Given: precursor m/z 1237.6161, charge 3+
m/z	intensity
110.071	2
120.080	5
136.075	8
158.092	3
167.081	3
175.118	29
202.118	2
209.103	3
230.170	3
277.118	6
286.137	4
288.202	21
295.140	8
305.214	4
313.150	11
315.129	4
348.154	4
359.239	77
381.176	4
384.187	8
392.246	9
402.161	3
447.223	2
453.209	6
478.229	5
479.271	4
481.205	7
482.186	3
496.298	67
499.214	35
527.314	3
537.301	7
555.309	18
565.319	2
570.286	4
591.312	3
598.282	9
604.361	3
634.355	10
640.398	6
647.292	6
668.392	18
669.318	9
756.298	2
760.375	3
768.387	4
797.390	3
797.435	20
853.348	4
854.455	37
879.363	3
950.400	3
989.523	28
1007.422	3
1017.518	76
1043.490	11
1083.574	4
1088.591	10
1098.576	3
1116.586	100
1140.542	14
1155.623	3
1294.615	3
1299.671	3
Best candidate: [TMTpro]-SYIEGYVPSQADVAVFEAVSGPPPADLC[Trioxidation]HALR, highly likely, 90%
Calculated mass: 3709.8259 Da; Share of listed intensity explained: 89%; Bond coverage: 16 of 31; From protein: Elongation factor 1-beta (Eef1b, O70251)
Annotated peaks:
| m/z | ion |
|---|---|
| 1116.586 | b7 |
| 359.239 | y3 |
| 1017.518 | b6 |
| 496.298 | y4 |
| 854.455 | b5 |
| 499.214 | internal-PSQAD |
| 175.118 | y1 |
| 989.523 | a6 |
| 288.202 | y2 |
| 797.435 | b4 |
| 668.392 | b3 |
| 555.309 | b2 |
| 1140.542 | y10 |
| 1043.490 | y9 |
| 313.150 | internal-PSQ |
| 1088.591 | a7 |
| 598.282 | internal-PSQADV |
| 392.246 | b1 |
| 384.187 | internal-PSQA |
| 295.140 | internal-PSQ-H2O |
| 136.075 | imm(Y) |
| 537.301 | b2-H2O |
| 277.118 | internal-FE |
| 647.292 | y5 |
| 640.398 | a3 |
| 478.229 | internal-PPPAD |
| 120.080 | imm(F) |
| 479.271 | y4-NH3 |
| 348.154 | internal-FEA |
| 305.214 | intact tag |
| 286.137 | internal-ADV |
| 381.176 | internal-PPAD |
| 315.129 | internal-QAD |
| 527.314 | a2 |
| 158.092 | y1-NH3 |
| 760.375 | y6 |
| 209.103 | internal-HA |
| 1294.615 | y12 |
| 591.312 | internal-PPPADL |
| 1098.576 | b7-H2O |
| 402.161 | internal-SQAD |
| 110.071 | imm(H) |
| 447.223 | internal-YVPS |

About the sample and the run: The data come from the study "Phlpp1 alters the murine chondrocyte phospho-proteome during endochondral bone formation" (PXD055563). The biological material was derived from Mus musculus. Sample conditions: material: chondrocytes; extract: total protein (unenriched); fraction: 10. Proteolysis: trypsin. The peptides were measured on Orbitrap Fusion Lumos.